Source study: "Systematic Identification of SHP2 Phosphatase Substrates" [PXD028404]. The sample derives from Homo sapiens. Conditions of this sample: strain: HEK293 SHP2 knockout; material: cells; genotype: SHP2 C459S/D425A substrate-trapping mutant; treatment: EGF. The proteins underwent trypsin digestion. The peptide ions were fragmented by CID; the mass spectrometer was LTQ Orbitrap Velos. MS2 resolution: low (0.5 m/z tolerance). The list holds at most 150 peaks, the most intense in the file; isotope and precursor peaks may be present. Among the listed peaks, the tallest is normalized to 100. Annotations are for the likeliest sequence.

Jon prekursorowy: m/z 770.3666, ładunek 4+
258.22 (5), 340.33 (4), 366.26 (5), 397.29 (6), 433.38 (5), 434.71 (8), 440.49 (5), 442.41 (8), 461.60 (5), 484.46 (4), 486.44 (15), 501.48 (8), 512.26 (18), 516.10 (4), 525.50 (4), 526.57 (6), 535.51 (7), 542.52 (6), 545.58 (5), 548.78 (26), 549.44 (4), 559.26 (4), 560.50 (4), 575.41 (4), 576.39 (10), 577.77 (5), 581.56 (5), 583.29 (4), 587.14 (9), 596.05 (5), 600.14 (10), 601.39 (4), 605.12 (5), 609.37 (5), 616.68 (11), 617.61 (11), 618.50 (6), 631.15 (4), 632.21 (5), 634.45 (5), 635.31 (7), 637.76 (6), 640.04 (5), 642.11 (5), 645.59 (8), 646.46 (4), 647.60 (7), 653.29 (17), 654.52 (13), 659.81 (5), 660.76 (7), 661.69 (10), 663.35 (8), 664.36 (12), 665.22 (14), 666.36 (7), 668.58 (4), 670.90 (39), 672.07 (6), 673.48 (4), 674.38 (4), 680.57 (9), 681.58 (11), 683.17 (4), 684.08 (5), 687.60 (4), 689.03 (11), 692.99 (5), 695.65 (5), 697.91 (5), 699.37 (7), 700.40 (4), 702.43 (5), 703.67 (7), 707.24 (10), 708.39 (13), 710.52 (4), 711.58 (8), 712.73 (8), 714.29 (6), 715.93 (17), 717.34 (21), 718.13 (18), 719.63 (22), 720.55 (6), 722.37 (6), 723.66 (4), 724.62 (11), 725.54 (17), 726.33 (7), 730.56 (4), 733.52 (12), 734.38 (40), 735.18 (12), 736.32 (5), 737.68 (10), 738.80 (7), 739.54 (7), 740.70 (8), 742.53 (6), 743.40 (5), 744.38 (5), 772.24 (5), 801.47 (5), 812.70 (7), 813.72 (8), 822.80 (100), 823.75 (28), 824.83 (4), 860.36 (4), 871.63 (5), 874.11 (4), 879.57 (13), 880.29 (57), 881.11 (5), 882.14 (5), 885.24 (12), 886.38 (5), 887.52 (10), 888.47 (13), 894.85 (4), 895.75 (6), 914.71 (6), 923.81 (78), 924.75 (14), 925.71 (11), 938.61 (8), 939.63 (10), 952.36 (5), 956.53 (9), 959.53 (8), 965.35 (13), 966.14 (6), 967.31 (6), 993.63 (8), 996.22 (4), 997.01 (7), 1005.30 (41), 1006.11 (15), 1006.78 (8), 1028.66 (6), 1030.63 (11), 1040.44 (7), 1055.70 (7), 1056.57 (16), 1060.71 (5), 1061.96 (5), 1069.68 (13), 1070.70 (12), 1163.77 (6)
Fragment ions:
- y_14++, 717.34
- y_16+++, 548.78
- y_19++, 1005.30
- b_4+, 442.41
- b_9+, 956.53
- b_10+, 1069.68
- y_4-H2O+, 512.26
- y_17+++ or y_5+, 587.14
- y_20+++ or y_14-H2O++, 708.39
- b_15++ or y_16++, 822.80
- y_17++ or b_16++, 880.29
- y_18++ or b_17++, 923.81
- y_27+++ or b_18-H2O++, 965.35
ID: IAPC[Carbamidomethyl]PSQDSLYSDPLDSTSAQAGEGVQRK as its M+1 isotope [weak]; IAPC[Carbamidomethyl]PSQDSLYSDPLDSTSAQ[Deamidated]AGEGVQRK [very weak]; IAPC[Carbamidomethyl]PSQDSLYSDPLDSTSAQAGEGVQ[Deamidated]RK [very weak]
Precursor neutral mass: 3077.437 Da (M+1 peak)